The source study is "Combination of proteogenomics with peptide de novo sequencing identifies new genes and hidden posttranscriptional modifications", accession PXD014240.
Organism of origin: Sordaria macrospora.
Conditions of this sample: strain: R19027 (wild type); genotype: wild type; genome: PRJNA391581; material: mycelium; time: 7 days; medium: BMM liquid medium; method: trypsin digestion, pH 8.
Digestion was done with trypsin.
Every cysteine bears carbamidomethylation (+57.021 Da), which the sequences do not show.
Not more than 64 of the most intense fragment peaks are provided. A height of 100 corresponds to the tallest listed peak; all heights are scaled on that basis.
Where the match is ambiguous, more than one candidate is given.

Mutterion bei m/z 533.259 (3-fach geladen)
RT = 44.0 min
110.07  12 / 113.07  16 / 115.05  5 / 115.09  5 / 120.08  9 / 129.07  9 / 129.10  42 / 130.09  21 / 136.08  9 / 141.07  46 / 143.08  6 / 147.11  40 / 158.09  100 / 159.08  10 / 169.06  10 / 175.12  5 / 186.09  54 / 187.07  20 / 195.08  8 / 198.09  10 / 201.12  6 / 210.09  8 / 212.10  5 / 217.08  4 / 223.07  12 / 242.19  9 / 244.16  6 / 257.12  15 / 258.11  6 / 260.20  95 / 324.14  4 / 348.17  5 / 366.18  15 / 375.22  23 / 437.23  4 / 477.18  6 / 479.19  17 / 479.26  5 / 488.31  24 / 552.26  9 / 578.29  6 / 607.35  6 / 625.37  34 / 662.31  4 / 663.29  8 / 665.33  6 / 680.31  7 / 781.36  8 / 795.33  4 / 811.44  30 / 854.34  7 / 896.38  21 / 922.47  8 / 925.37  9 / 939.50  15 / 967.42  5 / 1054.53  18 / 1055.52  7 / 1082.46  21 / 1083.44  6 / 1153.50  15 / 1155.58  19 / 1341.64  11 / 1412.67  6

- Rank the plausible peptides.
  1) NAAGETDQWHIDLK (99%)

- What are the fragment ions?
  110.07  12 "H immonium" / 113.07  16 "unknown" / 115.05  5 "unknown" / 115.09  5 "AA-CO internal" / 120.08  9 "unknown" / 129.07  9 "AG internal" / 129.10  42 "y1-H2O" / 130.09  21 "y1-NH3" / 136.08  9 "unknown" / 141.07  46 "unknown" / 143.08  6 "AA internal" / 147.11  40 "y1" / 158.09  100 "a2" / 159.08  10 "GE-CO internal" / 169.06  10 "b2-NH3" / 175.12  5 "unknown" / 186.09  54 "b2" / 187.07  20 "GE internal" / 195.08  8 "unknown" / 198.09  10 "unknown" / 201.12  6 "unknown" / 210.09  8 "unknown" / 212.10  5 "unknown" / 217.08  4 "TD internal" / 223.07  12 "unknown" / 242.19  9 "y2-H2O" / 244.16  6 "unknown" / 257.12  15 "b3" / 258.11  6 "AGE internal" / 260.20  95 "y2" / 324.14  4 "WH internal" / 348.17  5 "unknown" / 366.18  15 "HID internal" / 375.22  23 "y3" / 437.23  4 "WHI internal" / 477.18  6 "unknown" / 479.19  17 "unknown" / 479.26  5 "HIDL internal" / 488.31  24 "y4" / 552.26  9 "WHID internal" / 578.29  6 "y9 2+" / 607.35  6 "unknown" / 625.37  34 "y5" / 662.31  4 "y11-H2O 2+" / 663.29  8 "unknown" / 665.33  6 "unknown" / 680.31  7 "unknown" / 781.36  8 "unknown" / 795.33  4 "unknown" / 811.44  30 "y6" / 854.34  7 "unknown" / 896.38  21 "unknown" / 922.47  8 "y7-NH3" / 925.37  9 "unknown" / 939.50  15 "y7" / 967.42  5 "unknown" / 1054.53  18 "y8" / 1055.52  7 "unknown" / 1082.46  21 "unknown" / 1083.44  6 "unknown" / 1153.50  15 "unknown" / 1155.58  19 "y9" / 1341.64  11 "y11" / 1412.67  6 "unknown"

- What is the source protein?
  SCP2 domain-containing protein (SMACR_06565, A0A8S8ZZZ9), residues 45 to 58.

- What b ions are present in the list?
  b2 and b3.

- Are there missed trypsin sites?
  The peptide contains none.